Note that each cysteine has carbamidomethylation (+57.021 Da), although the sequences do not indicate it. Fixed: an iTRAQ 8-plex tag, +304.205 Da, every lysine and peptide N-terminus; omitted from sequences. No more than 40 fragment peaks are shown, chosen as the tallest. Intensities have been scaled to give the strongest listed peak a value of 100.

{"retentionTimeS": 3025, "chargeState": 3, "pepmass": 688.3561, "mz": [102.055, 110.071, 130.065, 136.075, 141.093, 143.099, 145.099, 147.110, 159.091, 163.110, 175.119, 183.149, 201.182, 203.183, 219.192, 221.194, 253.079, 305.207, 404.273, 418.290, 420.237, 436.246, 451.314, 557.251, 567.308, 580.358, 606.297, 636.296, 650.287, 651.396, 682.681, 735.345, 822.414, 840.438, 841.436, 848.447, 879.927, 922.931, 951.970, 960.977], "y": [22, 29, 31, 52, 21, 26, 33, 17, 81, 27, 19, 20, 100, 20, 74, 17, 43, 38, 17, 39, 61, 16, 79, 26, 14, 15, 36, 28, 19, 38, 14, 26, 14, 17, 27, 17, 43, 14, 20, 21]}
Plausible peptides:
1) DADEIENWIAEK with a sodium ion in place of a proton (+21.982 Da) (unlocalised) - 0.90
Source protein: Spectrin alpha chain (C7M84_018870, A0A3R7LUE4) | Protein's organism: Penaeus vannamei
Fragment assignments: 159.091: immonium W, 451.314: y1, 420.237: b1, 651.396: y3, 606.297: b3, 735.345: b4, 102.055: immonium E, 580.358: y2, 822.414: y11^2, 682.681: precursor-17^3

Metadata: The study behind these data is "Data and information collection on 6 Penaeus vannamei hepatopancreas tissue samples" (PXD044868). The sample material stems from Penaeus vannamei. The sample: material: hepatopancreas; treatment: white spot syndrome virus infection; time: 12 h post infection. Proteolysis was carried out with trypsin. Spectra from Q Exactive HF.